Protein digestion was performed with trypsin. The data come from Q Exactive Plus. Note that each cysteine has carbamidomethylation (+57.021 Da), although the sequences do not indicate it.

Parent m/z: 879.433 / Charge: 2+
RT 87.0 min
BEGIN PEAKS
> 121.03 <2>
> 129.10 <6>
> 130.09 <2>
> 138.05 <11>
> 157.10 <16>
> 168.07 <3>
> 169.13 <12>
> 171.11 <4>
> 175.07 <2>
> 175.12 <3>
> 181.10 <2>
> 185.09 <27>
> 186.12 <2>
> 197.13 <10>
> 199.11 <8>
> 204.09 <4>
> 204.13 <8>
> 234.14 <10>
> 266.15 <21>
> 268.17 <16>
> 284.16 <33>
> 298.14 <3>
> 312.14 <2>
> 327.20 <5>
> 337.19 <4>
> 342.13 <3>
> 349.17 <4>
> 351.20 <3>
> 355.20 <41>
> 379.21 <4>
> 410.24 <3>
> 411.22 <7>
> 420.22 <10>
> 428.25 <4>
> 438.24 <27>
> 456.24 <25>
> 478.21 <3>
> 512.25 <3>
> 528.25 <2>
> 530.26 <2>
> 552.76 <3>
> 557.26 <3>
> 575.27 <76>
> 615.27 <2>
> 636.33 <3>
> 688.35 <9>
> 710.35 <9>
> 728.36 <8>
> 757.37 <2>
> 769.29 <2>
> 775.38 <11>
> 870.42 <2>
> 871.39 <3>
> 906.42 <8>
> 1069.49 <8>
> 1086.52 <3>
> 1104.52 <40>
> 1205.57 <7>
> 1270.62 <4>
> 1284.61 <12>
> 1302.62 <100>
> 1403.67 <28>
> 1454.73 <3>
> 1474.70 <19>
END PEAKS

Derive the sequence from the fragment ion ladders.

The precursor, m/z 879.433 with charge state 2+, has neutral mass 1756.851 Da.

y series, reading in from the C-terminus, initial value water plus a proton (19.018):
y2 234.14: +215.12 = tentatively K + S, order unknown
y3 349.17: +115.03 = D
y4 478.21: +129.04 = E
y5 575.27: +97.06 = P
y6 688.35: +113.08 = L/I
y7 775.38: +87.03 = S
y8 906.42: +131.04 = M
y10 1104.52: +198.10 = tentatively P + T, order unknown
y11 1205.57: +101.05 = T
y12 1302.62: +97.05 = P
y13 1403.67: +101.05 = T
y14 1474.70: +71.03 = A
What is left from the last y ion to MH+: 283.16 = an open gap

b series, reading in from the N-terminus, initial value a proton (1.007):
b2 185.09: +184.08 = tentatively P + S, order unknown
b3 284.16: +99.07 = V
b4 355.20: +71.04 = A
b5 456.24: +101.04 = T

These steps get as far as [184.08]VATPT[198.10]MSLPED[215.12], leaving the gaps open. Mass does not tell L from I, so L stands for either.

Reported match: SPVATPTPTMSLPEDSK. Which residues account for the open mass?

184.08: SP, 184.085 by calculation
198.10: PT, 198.100 by calculation
215.12: SK, 215.127 by calculation
Total: 1756.855 Da calculated, 1756.851 Da from the precursor.

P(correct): 0.99
Marked peaks: y1-H2O = 129.10, y1-NH3 = 130.09, a2 = 157.10, int. PV-CO = 169.13, int. VA = 171.11, int. TP-H2O = 181.10, b2 = 185.09, int. PV = 197.13, int. TP = 199.11, y2 = 234.14, b3-H2O = 266.15, int. PVA = 268.17, b3 = 284.16, a4 = 327.20, b4-H2O = 337.19, int. PED = 342.13, y3 = 349.17, b4 = 355.20, a5 = 428.25, b5-H2O = 438.24, b5 = 456.24, y4 = 478.21, int. PTMSL = 530.26, y10^2 = 552.76, y5-H2O = 557.26, y5 = 575.27, int. PTPTMS = 615.27, y6 = 688.35, y7-H2O = 757.37, y7 = 775.38, p-H2O^2 = 870.42, y8 = 906.42, y10-H2O = 1086.52, y10 = 1104.52, y11 = 1205.57, y12-H2O = 1284.61, y12 = 1302.62, y13 = 1403.67, y14 = 1474.70